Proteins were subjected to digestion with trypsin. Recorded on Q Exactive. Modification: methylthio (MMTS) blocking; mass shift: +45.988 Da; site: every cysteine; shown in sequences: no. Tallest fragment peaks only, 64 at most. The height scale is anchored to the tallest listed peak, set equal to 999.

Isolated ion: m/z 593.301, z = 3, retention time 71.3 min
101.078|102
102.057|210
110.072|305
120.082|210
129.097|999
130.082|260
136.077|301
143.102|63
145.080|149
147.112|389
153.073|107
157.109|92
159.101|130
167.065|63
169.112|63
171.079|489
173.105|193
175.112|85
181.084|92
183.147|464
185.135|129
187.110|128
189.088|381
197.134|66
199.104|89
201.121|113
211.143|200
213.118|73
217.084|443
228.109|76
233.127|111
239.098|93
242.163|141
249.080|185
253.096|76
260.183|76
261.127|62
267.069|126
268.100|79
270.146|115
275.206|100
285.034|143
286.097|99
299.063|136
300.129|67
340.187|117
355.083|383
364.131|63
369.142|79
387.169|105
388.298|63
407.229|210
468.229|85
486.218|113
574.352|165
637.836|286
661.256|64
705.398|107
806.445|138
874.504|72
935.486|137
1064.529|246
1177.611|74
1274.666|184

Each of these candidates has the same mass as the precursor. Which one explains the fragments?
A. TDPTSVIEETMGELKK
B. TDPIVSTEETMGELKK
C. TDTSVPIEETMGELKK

C.

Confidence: firm
Assignments: b(2) = 217.084, y(1) = 147.112, a(2) = 189.088, y(11)^2 = 637.836, y(9) = 1064.529, y(11) = 1274.666, y(5) = 574.352, y(7) = 806.445, y(8) = 935.486, internal PIE = 340.187, b(5)-18 = 486.218, y(6) = 705.398, y(2) = 275.206, y(10) = 1177.611, y(3) = 388.298